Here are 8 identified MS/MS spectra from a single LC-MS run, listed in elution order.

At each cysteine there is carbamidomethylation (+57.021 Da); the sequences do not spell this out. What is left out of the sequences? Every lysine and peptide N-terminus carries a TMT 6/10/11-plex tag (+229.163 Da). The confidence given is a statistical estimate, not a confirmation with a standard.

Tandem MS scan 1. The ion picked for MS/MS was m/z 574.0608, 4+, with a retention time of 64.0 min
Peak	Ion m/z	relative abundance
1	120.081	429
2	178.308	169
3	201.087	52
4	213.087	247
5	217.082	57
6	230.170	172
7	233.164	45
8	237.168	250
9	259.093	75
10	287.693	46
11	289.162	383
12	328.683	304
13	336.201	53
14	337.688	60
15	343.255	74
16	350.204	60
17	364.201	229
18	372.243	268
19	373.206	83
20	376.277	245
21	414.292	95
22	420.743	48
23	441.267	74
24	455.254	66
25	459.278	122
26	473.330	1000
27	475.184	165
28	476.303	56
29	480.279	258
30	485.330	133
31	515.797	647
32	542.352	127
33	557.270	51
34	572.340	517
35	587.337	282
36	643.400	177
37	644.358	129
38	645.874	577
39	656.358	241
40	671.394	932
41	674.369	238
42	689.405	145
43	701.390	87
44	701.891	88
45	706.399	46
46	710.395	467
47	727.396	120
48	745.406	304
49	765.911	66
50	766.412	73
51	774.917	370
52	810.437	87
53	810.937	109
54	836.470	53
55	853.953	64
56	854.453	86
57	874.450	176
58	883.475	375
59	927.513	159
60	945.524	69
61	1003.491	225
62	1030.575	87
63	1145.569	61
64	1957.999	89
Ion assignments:
376.28: y1 +K
473.33: y2 +P
237.17: y2 2+
480.28: y6 2+
515.80: y7 2+ +A
572.34: y8 2+ +L
645.87: y9 2+ +F
710.40: y10 2+ +E
774.92: y11 2+ +E
810.44: y12 2+ +A
853.95: y13 2+ +S
372.24: b2 +AA
459.28: b3 +S
587.34: b4 +Q
674.37: b5 +S
745.41: b6 +A
874.45: b7 +E
1003.49: b8 +E
701.39: y10-H2O 2+
765.91: y11-H2O 2+
441.27: b3-H2O
656.36: b5-H2O
727.40: b6-H2O
201.09: internal-AE
217.08: internal-SE
259.09: internal-EE
120.08: F immonium
230.17: cleaved tag
701.89: y10-H2O 2+ M+1
766.41: y11-H2O 2+ M+1
810.94: y12 2+ M+1
854.45: y13 2+ M+1
Interpretation: AASQSAEEFLASENRPK
How sure: 0.99
Mods: only the fixed ones | Mass error: +1.1 ppm | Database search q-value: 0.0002
Looks chimeric with: LAAGEPDFDTPK (3+), giving b2 414.29, b3 485.33, b4 542.35, b5 671.39, y4 689.41, y5 836.47, b7 883.48, b9 1145.57

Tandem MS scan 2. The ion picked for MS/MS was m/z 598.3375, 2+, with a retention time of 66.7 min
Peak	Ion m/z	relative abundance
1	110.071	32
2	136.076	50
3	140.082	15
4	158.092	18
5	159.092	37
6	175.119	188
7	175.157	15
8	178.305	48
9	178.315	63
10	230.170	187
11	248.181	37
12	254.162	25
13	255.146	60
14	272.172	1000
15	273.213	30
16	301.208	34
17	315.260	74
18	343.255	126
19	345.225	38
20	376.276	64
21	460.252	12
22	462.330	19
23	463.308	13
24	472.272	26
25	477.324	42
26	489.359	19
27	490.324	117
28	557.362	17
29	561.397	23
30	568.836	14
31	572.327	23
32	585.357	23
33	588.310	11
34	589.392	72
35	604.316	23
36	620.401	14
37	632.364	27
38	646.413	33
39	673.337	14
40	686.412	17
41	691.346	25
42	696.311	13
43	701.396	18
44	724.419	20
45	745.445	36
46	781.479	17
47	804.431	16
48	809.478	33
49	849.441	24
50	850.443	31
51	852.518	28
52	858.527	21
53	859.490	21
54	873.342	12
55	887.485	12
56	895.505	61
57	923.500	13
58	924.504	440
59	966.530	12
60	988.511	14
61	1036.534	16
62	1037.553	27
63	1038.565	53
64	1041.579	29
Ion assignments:
175.12: y1 +R
272.17: y2 +P
343.26: b1 +I
490.32: b2 +F
589.39: b3 +V
646.41: b4 +G
809.48: b5 +Y
924.50: b6 +D
158.09: y1-NH3
254.16: y2-H2O
255.15: y2-NH3
315.26: a1
462.33: a2
561.40: a3
781.48: a5
136.08: Y immonium
230.17: cleaved tag
Interpretation: IFVGYDPR
How sure: 0.99
Mods: only the fixed ones | Mass error: +0.4 ppm | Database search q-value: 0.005

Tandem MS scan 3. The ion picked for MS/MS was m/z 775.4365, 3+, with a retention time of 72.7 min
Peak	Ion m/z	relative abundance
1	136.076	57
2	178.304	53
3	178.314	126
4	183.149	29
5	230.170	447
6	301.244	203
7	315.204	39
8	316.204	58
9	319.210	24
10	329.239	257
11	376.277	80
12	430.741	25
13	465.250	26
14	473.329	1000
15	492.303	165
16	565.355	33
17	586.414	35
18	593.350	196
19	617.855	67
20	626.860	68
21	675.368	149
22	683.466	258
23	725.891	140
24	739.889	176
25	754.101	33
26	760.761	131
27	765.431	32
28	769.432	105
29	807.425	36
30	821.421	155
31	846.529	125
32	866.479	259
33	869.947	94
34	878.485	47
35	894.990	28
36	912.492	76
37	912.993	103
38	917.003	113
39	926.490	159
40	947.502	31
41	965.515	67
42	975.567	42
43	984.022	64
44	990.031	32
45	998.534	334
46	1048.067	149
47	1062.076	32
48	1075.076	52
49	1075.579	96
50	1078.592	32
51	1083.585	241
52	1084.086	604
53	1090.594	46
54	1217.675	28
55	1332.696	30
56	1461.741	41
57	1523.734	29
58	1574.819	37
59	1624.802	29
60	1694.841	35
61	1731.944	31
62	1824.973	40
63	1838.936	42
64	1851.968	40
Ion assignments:
376.28: y1 +K
473.33: y2 +P
586.41: y3 +I
683.47: y4 +P
846.53: y5 +Y
975.57: y6 +E
1090.59: y7 +D
1731.94: y13
866.48: y13 2+
917.00: y14 2+ +T
998.53: y15 2+ +Y
329.24: b1 +V
492.30: b2 +Y
593.35: b3 +T
878.49: b6 +PST
965.52: b7 +S
1078.59: b8 +L
617.86: b9 2+ +R
675.37: b10 2+ +D
739.89: b11 2+ +E
821.42: b12 2+ +Y
869.95: b13 2+ +P
1851.97: b14 +I
926.49: b14 2+
765.43: y11-H2O 2+
947.50: b7-H2O
1217.68: b9-NH3
1332.70: b10-NH3
1461.74: b11-NH3
1624.80: b12-NH3
301.24: a1
565.36: a3
769.43: precursor-H2O 3+
136.08: Y immonium
230.17: cleaved tag
Interpretation: VYTPSTSLRDEYPIPK
How sure: 0.99
Mods: only the fixed ones | Mass error: +2.0 ppm | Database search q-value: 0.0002

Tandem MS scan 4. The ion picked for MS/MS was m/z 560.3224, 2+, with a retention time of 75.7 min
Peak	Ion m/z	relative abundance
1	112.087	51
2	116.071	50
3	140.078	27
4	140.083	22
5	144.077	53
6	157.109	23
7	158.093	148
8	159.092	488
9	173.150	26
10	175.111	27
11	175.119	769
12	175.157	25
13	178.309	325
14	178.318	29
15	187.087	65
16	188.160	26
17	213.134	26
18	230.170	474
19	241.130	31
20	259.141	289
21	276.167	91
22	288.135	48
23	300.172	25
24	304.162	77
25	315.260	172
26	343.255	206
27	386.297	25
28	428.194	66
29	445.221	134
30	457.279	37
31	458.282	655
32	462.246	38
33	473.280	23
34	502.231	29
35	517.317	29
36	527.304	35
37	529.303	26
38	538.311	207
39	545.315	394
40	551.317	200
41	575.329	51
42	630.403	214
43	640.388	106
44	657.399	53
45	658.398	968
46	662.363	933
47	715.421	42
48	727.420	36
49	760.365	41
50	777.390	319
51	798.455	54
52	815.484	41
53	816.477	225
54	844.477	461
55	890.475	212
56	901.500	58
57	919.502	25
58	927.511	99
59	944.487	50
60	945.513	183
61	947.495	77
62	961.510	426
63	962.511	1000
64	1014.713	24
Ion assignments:
175.12: y1 +R
276.17: y2 +T
462.25: y3 +W
575.33: y4 +L
662.36: y5 +S
777.39: y6 +D
343.26: b1 +I
458.28: b2 +D
545.32: b3 +S
658.40: b4 +L
844.48: b5 +W
157.11: y1-H2O
158.09: y1-NH3
259.14: y2-NH3
445.22: y3-NH3
760.37: y6-NH3
527.30: b3-H2O
640.39: b4-H2O
927.51: b6-H2O
315.26: a1
517.32: a3
630.40: a4
816.48: a5
551.32: precursor-H2O 2+
288.14: internal-WT
300.17: internal-LW
502.23: internal-DSLW
112.09: R-NH3 immonium
159.09: W immonium
230.17: cleaved tag
Interpretation: IDSLWTR
How sure: 0.99
Mods: only the fixed ones | Mass error: +1.4 ppm | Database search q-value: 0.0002

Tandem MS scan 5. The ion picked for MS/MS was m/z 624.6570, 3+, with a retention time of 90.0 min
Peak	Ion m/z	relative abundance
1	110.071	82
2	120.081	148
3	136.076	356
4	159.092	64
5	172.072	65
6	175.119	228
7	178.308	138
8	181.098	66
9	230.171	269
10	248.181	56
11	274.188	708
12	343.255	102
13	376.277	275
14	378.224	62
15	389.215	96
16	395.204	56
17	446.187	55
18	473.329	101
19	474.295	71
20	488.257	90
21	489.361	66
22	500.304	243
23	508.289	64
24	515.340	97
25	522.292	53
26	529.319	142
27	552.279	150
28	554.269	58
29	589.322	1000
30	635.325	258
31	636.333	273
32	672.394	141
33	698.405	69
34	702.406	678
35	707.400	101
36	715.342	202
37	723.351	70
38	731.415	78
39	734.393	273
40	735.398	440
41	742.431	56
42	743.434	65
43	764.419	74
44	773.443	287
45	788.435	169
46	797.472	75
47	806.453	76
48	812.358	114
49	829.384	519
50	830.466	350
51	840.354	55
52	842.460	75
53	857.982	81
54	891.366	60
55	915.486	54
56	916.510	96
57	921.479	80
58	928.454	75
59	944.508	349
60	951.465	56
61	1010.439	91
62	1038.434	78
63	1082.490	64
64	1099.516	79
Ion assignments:
175.12: y1 +R
274.19: y2 +V
389.22: y3 +D
552.28: y4 +Y
715.34: y5 +Y
829.38: y6 +N
928.45: y7 +V
1099.52: y9 +GN
343.26: b1 +I
474.30: b2 +M
589.32: b3 +D
702.41: b4 +I
773.44: b5 +A
830.47: b6 +G
944.51: b7 +N
812.36: y6-NH3
1082.49: y9-NH3
916.51: a7
172.07: internal-GN
136.08: Y immonium
230.17: cleaved tag
Interpretation: IMDIAGNVNYYDVR
How sure: 0.99
Mods: only the fixed ones | Mass error: +2.2 ppm | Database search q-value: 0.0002

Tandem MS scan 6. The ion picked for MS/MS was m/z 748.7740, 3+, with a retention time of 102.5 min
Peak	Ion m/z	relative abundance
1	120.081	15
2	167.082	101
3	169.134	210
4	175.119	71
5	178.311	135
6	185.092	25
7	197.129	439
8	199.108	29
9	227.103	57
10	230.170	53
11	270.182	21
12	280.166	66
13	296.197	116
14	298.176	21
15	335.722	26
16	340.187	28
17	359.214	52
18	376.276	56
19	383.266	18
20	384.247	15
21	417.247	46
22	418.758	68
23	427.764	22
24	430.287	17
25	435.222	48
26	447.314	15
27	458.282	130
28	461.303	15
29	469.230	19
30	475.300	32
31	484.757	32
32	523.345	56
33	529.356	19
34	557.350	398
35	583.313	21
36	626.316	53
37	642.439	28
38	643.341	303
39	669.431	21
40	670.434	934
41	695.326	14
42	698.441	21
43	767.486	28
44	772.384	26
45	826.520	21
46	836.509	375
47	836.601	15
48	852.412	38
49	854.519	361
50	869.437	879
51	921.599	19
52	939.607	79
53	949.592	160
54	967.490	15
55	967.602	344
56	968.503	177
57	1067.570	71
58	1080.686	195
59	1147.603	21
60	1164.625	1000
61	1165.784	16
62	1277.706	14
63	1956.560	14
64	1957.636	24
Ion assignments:
175.12: y1 +R
417.25: y3 +LE
643.34: y5 +PE
772.38: y6 +E
869.44: y7 +P
435.22: y7 2+
968.50: y8 +V
484.76: y8 2+
1067.57: y9 +V
1164.63: y10 +P
1277.71: y11 +I
359.21: b1 +E
458.28: b2 +V
557.35: b3 +V
670.43: b4 +L
767.49: b5 +P
854.52: b6 +S
967.60: b7 +L
1080.69: b8 +I
626.32: y5-NH3
852.41: y7-NH3
1147.60: y10-NH3
836.51: b6-H2O
949.59: b7-H2O
430.29: a2
529.36: a3
642.44: a4
826.52: a6
939.61: a7
167.08: internal-PS-H2O
169.13: internal-PV-CO
185.09: internal-PS
197.13: internal-PV
199.11: internal-PE-CO
227.10: internal-PE
280.17: internal-LPS-H2O
296.20: internal-PVV
298.18: internal-LPS
340.19: internal-PEL
469.23: internal-EPEL
695.33: internal-PEPELE
230.17: cleaved tag
Interpretation: EVVLPSLIPVVPEPELER
How sure: 0.99
Mods: only the fixed ones | Mass error: +1.0 ppm | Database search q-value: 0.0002

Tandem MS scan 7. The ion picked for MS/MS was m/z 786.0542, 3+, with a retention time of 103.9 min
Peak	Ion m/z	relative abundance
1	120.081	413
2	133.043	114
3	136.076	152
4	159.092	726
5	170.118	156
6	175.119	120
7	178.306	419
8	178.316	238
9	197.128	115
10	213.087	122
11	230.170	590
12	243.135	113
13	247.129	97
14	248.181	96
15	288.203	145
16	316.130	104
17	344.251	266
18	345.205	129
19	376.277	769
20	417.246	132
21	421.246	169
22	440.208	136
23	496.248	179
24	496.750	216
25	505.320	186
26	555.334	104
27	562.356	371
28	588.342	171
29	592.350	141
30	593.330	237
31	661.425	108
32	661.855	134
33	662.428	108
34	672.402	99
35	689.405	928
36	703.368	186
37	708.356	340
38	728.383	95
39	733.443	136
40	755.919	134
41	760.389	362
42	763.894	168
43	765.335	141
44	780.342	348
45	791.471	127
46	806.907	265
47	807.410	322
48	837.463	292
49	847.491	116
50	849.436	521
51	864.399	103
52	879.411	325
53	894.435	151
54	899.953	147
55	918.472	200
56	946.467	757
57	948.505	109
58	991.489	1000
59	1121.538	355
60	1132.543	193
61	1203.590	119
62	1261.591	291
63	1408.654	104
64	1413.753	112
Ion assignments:
376.28: y1 +K
505.32: y2 +E
592.35: y3 +S
689.41: y4 +P
345.21: y4 2+
849.44: y5 +C
948.51: y6 +V
588.34: b3 +QMV
703.37: b4 +D
760.39: b5 +G
946.47: b6 +W
1132.54: b7 +W
1261.59: b8 +E
1408.65: b9 +F
918.47: a6
120.08: F immonium
133.04: C(cam) immonium
159.09: W immonium
230.17: cleaved tag
Interpretation: QMVDGWWEFVCPSEK
How sure: 0.99
Mods: only the fixed ones | Mass error: -1.1 ppm | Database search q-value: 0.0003

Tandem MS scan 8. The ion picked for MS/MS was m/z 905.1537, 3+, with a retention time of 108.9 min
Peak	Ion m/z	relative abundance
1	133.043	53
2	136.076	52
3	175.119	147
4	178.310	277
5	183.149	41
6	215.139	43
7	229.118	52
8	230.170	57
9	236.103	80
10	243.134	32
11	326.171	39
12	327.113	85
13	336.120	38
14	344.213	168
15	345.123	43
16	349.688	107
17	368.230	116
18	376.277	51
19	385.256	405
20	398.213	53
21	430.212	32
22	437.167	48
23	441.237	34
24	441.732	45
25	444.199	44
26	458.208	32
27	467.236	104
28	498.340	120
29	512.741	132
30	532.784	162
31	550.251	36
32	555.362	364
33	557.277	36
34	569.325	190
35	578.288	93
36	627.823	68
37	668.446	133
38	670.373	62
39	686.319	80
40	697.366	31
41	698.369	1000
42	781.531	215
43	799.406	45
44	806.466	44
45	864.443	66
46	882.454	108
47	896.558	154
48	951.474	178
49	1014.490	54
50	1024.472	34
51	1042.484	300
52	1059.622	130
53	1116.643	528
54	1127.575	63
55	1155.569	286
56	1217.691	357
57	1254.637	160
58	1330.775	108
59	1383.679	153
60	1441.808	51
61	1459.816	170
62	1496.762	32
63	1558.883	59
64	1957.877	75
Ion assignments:
175.12: y1 +R
385.26: y3 +PL
498.34: y4 +L
555.36: y5 +G
668.45: y6 +I
781.53: y7 +L
896.56: y8 +D
1059.62: y9 +Y
1116.64: y10 +G
1217.69: y11 +T
1330.78: y12 +L
1459.82: y13 +E
1558.88: y14 +V
344.21: b1 +N
569.33: b3 +PQ
698.37: b4 +E
882.45: b6 +PS
1042.48: b7 +C
1155.57: b8 +L
1254.64: b9 +V
1383.68: b10 +E
1496.76: b11 +L
368.23: y3-NH3
1441.81: y13-H2O
864.44: b6-H2O
1024.47: b7-H2O
670.37: a4
1014.49: a7
1127.58: a8
215.14: internal-LT
229.12: internal-VE
243.13: internal-EL
327.11: internal-PSC-H2O
336.12: internal-GYD
345.12: internal-PSC
437.17: internal-TGYD
458.21: internal-PSCL
557.28: internal-PSCLV
686.32: internal-PSCLVE
133.04: C(cam) immonium
136.08: Y immonium
230.17: cleaved tag
Interpretation: NPQEPSCLVELTGYDLIGLPLR
How sure: 0.99
Mods: only the fixed ones | Mass error: +1.2 ppm | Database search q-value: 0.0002

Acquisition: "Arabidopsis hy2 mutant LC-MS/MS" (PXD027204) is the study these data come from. Sample source (organism): Arabidopsis thaliana. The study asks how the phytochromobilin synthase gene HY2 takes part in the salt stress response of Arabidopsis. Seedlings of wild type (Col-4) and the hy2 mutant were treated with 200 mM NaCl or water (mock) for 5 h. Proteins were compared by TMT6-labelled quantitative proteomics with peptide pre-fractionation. Seedlings lysed in urea/SDS buffer, FASP digestion, TMT6 labelling, offline pre-fractionation on Ultimate 3000, nano-LC-MS/MS on Orbitrap Fusion Lumos with EASY-nLC; Proteome Discoverer 2.1 and Scaffold Q+. Sample details: strain: Col-4; material: seedlings; genotype: wild type; medium: half-strength Murashige and Skoog, 1% sucrose, agar; fraction: 5. The digesting enzyme was trypsin. MS2 spectra: HCD, acquired on Orbitrap Fusion Lumos.